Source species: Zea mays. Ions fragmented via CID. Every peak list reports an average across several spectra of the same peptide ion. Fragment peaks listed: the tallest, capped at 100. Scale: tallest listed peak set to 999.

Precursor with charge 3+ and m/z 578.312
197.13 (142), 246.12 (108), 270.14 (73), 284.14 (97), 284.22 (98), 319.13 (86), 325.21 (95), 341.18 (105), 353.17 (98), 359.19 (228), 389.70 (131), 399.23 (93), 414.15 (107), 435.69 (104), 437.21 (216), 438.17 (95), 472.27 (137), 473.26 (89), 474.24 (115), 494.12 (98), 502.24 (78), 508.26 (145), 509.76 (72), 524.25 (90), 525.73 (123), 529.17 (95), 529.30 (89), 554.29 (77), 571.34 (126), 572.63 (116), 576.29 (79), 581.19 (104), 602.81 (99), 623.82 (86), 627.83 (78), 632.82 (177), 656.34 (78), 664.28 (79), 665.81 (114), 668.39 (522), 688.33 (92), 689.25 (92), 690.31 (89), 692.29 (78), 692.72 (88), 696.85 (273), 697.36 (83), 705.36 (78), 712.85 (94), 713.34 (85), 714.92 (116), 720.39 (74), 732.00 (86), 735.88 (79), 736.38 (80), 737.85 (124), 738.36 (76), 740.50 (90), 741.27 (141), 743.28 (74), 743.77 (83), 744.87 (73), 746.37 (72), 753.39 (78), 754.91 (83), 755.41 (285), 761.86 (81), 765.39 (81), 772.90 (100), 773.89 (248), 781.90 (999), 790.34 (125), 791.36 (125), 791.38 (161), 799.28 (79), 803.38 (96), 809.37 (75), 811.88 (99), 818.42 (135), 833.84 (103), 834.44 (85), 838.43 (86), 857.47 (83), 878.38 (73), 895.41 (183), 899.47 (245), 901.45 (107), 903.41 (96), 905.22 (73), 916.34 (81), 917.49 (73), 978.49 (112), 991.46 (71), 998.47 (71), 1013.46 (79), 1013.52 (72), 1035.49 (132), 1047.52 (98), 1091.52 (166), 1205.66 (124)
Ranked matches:
1) GLGLEHLNGSSPVIPDK (99%)
Share of listed intensity explained: 36%
Matched peaks: {"341.18": "y3-H2O", "359.19": "y3", "437.21": "internal GLEH", "472.27": "y4", "524.25": "b11-H2O 2+", "571.34": "y5", "572.63": "prec-NH3 3+", "623.82": "y12-NH3 2+", "668.39": "y6", "688.33": "y13-NH3 2+", "696.85": "y13 2+", "720.39": "b7", "736.38": "b15 2+", "744.87": "y14-NH3 2+", "753.39": "y14 2+", "755.41": "y7", "772.90": "y15-H2O 2+", "781.90": "y15 2+", "834.44": "b8", "838.43": "y16 2+", "899.47": "y9", "978.49": "b10", "1013.52": "y10", "1047.52": "b11-H2O"}